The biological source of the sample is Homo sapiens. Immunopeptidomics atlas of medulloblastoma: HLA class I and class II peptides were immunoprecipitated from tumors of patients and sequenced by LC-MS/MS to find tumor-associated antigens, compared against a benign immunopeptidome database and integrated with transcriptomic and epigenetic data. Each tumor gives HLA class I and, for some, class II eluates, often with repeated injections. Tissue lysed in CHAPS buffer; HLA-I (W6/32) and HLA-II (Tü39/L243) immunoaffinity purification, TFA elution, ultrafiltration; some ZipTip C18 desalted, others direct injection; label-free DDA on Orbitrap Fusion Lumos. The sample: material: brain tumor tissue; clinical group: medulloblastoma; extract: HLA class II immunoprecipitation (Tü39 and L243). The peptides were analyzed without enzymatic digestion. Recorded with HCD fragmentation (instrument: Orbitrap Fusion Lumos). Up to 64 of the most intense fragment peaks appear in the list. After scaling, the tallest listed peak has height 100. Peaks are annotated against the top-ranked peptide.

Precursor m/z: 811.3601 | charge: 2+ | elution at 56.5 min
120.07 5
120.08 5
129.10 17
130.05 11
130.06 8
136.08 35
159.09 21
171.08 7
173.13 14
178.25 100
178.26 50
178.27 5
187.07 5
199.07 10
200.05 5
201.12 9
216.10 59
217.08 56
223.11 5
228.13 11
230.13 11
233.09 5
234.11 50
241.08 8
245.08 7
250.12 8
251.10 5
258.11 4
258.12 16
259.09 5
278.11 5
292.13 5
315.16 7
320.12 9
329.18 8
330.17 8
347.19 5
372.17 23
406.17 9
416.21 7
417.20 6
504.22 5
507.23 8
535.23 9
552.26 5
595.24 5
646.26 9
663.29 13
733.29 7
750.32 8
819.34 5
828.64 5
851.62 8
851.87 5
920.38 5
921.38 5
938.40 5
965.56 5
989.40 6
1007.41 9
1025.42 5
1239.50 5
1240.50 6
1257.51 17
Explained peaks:
mz,ion
216.10,y_2-H2O
217.08,y_2-NH3
234.11,y_2
136.08,imm Y
372.17,b_3
159.09,imm W
1257.51,b_11-H2O
258.12,b_2
173.13,internal-SI-CO
663.29,b_5
228.13,internal-IN
230.13,a_2
535.23,b_4
1007.41,b_9-H2O
646.26,b_5-NH3
201.12,internal-SI
406.17,internal-NYQ
329.18,y_3-H2O
507.23,a_4
330.17,y_3-NH3
250.12,internal-NY-CO
750.32,b_6
315.16,internal-SIN
733.29,b_6-NH3
416.21,y_4-H2O
417.20,y_4-NH3
223.11,internal-SY-CO
292.13,internal-YQ
1025.42,b_9
347.19,y_3
920.38,b_8-H2O
278.11,internal-NY
251.10,internal-SY
819.34,b_7-H2O
921.38,b_8-NH3
233.09,internal-SY-H2O
938.40,b_8
120.07,y_1
Peptide: WANYQSSTSYSINT
Match confidence: 99%
Alternatives: none close
Modifications: none; Theoretical neutral mass: 1620.7056 Da; Precursor neutral mass: 1620.706 Da; Stretches of unproven order: W1-A2, S7-T8, Y10-S11